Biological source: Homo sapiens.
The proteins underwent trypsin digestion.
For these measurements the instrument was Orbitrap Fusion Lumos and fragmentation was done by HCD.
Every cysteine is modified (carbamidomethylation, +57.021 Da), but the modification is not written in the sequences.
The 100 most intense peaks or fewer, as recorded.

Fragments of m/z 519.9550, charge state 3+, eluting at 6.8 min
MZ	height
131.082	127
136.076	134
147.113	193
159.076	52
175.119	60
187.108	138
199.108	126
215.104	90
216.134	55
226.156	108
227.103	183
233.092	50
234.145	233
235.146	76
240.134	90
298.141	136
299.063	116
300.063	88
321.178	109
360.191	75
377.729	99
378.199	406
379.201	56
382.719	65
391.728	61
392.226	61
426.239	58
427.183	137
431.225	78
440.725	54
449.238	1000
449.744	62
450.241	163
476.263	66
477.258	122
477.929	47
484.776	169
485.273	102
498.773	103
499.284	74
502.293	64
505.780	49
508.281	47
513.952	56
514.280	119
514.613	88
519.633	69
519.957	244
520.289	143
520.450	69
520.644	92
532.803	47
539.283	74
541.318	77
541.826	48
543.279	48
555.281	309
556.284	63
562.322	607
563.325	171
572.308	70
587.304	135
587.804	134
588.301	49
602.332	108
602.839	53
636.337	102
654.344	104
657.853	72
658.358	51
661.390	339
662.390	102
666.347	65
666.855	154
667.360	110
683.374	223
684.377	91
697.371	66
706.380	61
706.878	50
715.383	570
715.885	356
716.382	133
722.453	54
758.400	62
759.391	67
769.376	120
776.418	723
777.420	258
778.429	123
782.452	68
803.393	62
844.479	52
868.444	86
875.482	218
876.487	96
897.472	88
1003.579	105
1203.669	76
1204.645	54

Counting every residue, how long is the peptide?
It contains 15 residues.

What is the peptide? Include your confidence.
KPQ(+0.98)AEKVDVIAGSSK, near certain

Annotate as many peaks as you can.
y(1)	147.113
y(2)	234.145
y(3)	321.178
y(4)	378.199
y(5)	449.238
y(6)	562.322
y(7)	661.390
y(8)	776.418
y(9)	875.482
y(10)	1003.579
y(10)^2	502.293
y(12)	1203.669
y(12)^2	602.332
y(13)^2	666.855
y(14)^2	715.383
y(14)^3	477.258
b(2)	226.156
b(4)	426.239
b(5)	555.281
b(6)	683.374
b(7)	782.452
b(7)^2	391.728
b(8)	897.472
b(9)^2	498.773
b(14)^2	706.380
y(2)-18	216.134
y(4)-18	360.191
y(5)-18	431.225
y(8)-18	758.400
y(8)-17	759.391
y(13)-18^2	657.853
b(6)-17	666.347
b(7)-18^2	382.719
b(8)-17^2	440.725
b(13)-17^2	654.344
b(14)-18^2	697.371
precursor-18^3	513.952
precursor-17^3	514.280
precursor^3	519.957
int. VD-28	187.108
int. PQ(+0.98)-28	199.108
int. VD	215.104
int. PQ(+0.98)	227.103
int. PQ(+0.98)A	298.141
int. PQ(+0.98)AE	427.183
y(2) M+1	235.146
y(4) M+1	379.201
b(7)^2 M+1	392.226
y(5) M+1	450.241
precursor-17^3 M+1	514.613
precursor^3 M+1	520.289
b(5) M+1	556.284
y(6) M+1	563.325
y(12)^2 M+1	602.839
y(13)-18^2 M+1	658.358
y(7) M+1	662.390
y(13)^2 M+1	667.360
b(6) M+1	684.377
b(14)^2 M+1	706.878
y(14)^2 M+1	715.885
y(14)^2 M+2	716.382
y(8) M+1	777.420
y(8) M+2	778.429
y(9) M+1	876.487